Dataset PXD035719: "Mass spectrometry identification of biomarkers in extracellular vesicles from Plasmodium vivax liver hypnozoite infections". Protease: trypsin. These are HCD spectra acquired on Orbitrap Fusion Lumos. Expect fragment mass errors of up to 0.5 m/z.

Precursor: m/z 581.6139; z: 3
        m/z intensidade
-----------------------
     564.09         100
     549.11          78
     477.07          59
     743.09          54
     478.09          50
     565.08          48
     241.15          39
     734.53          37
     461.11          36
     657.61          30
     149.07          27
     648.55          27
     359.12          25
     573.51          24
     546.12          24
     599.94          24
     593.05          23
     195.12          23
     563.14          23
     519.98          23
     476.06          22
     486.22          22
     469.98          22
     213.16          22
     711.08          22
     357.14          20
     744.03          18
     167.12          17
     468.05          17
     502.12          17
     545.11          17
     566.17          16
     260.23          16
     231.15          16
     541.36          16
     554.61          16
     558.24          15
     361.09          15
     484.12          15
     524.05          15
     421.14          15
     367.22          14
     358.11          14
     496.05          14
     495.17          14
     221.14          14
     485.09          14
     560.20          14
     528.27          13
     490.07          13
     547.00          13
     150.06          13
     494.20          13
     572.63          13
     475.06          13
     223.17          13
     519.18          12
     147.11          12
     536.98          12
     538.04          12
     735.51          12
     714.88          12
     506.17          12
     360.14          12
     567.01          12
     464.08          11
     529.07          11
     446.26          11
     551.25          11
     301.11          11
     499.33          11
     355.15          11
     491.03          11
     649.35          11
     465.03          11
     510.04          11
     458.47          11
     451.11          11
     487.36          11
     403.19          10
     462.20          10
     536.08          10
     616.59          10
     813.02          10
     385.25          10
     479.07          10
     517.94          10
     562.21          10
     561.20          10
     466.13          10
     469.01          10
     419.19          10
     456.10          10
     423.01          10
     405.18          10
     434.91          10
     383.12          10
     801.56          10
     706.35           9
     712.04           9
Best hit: EEGNEM(+15.99)VHEVDVVIK 0.99
Formula: C73H119N19O28S
Calculated mass: 1741.8193 Da
Precursor mass error: +0.3 ppm
Explained intensity: 19%
Cleavages seen: 11 of 14
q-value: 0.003
Order not fixed by the main ion series: M6-V7, E9-V10
Peak identities:
y1	147.11
a2	231.15
b2-H2O	241.15
y2	260.23
y3	359.12
b7²⁺	403.19
y4	458.47
y8²⁺	469.98
y12³⁺	477.07
y5	573.51
y10²⁺	593.05
y11²⁺	657.61
y13²⁺	743.09
y7	801.56